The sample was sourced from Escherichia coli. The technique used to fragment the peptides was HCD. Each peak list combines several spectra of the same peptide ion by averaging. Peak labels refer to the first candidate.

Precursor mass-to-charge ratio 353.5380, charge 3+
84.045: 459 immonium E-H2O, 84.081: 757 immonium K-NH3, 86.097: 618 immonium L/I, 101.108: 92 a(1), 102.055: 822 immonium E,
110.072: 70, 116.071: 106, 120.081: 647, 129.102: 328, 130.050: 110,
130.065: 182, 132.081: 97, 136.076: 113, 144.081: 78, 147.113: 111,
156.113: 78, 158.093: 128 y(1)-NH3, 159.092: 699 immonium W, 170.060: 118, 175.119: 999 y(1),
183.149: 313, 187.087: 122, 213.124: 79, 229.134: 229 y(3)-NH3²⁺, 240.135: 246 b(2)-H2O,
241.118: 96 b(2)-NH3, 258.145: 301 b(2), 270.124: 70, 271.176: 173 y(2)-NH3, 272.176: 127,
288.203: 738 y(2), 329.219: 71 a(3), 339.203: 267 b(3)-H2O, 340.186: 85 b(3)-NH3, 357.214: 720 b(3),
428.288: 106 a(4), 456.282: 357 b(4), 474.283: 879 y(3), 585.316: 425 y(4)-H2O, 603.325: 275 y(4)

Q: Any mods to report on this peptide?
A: None to report.

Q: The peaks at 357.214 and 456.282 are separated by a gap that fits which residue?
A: The peaks are 99.068 apart, matching valine (V) with residue mass 99.068.

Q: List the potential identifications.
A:
1) KEVVEWLR (confident, 99%)

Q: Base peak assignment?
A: Identity of m/z 175.119: y(1) - the last residue (R), charge 1+.

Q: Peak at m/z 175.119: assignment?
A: It is y(1) at m/z 175.119: the last residue (R), charge 1+.